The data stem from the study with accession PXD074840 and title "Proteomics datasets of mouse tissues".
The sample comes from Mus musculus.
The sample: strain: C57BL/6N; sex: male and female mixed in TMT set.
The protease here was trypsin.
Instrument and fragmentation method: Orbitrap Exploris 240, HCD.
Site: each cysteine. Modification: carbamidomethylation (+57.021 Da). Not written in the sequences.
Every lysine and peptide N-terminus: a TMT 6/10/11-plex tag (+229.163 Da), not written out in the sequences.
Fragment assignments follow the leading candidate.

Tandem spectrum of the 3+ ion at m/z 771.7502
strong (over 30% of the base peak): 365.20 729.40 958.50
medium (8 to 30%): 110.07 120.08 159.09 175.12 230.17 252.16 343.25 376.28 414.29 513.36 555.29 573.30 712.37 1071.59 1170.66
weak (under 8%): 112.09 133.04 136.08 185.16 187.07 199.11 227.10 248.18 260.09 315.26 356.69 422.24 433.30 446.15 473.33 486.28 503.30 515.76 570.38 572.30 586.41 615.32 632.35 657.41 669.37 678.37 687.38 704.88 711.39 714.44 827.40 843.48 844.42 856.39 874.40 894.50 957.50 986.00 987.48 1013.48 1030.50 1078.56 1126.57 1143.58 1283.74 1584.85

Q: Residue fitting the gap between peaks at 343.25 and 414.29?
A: Difference 71.04, in line with alanine (A) (residue mass 71.04).

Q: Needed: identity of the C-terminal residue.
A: Arginine, written R.

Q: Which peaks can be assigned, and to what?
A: 175.12 y1+, 503.30 y4+, 252.16 y4++, 632.35 y5+, 729.40 y6+, 365.20 y6++, 844.42 y7+, 1030.50 y8+, 515.76 y8++, 1143.58 y9+, 572.30 y9++, 678.37 y11++, 986.00 y18++, 343.25 b1+, 414.29 b2+, 513.36 b3+, 570.38 b4+, 657.41 b5+, 843.48 b7+, 958.50 b8+, 1071.59 b9+, 1170.66 b10+, 1283.74 b11+, 1584.85 b13+, 486.28 y4-NH3+, 615.32 y5-NH3+, 711.39 y6-H2O+, 712.37 y6-NH3+, 356.69 y6-NH3++, 827.40 y7-NH3+, 1013.48 y8-NH3+, 1126.57 y9-NH3+, 669.37 y11-H2O++, 315.26 a1+, 187.07 DA internal, 199.11 PE-CO internal, 227.10 PE internal, 260.09 GSD internal, 555.29 PEATR internal, 112.09 imm R-NH3, 159.09 imm W, 230.17 tag ion

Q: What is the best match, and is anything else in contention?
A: IAVGSDADIVIWDPEATRR
Match probability: 0.99

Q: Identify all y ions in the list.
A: y1, y4, y5, y6, y7, y8, y9, y11 and y18.

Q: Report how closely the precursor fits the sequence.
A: Referenced to the computed m/z of 771.7515, the error is -1.7 ppm.

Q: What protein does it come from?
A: Dihydropyrimidinase (Dpys, Q9EQF5), residues 395 to 413.

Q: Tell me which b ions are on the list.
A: b1, b2, b3, b4, b5, b7, b8, b9, b10, b11 and b13.